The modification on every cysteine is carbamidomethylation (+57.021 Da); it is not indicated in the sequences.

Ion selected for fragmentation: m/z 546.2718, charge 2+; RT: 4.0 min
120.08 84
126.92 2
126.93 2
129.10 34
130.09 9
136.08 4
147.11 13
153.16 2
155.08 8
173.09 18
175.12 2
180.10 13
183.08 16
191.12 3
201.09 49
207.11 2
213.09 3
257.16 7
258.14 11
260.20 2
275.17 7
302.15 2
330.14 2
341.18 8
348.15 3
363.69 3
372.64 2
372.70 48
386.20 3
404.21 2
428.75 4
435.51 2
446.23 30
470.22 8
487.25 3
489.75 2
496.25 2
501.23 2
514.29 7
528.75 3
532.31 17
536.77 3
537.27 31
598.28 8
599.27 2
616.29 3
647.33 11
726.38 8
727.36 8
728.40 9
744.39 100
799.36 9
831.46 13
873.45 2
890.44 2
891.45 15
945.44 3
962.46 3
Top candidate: EAFPDKEQK
How sure: 99%
Other possibilities: none
PTMs: none | Chemical formula: C48H74N12O17 | Calculated mass: 1090.5295 Da | Mass error: -0.4 ppm | Backbone bonds with an ion: 7 of 8 | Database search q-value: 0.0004 | Precursor neutral mass: 1090.529 Da | Order not shown by the fragments: E1-A2
Explained peaks: {"Imm-F": 120.08, "y1-H2O": 129.10, "y1-NH3": 130.09, "y1": 147.11, "a2": 173.09, "b2-H2O": 183.08, "b2": 201.09, "internal-PD": 213.09, "y2-H2O": 257.16, "y2-NH3": 258.14, "y2": 275.17, "b3-H2O": 330.14, "internal-PDK": 341.18, "b3": 348.15, "y6-H2O^2": 363.69, "y6^2": 372.70, "y3-H2O": 386.20, "y3": 404.21, "y7^2": 446.23, "internal-PDKE": 470.22, "y4": 532.31, "p-H2O^2": 537.27, "internal-PDKEQ": 598.28, "y5": 647.33, "y6-H2O": 726.38, "y6-NH3": 727.36, "y6": 744.39, "b7-H2O": 799.36, "y7": 891.45, "b8": 945.44}

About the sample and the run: enzyme=trypsin. Which fragmentation method? HCD.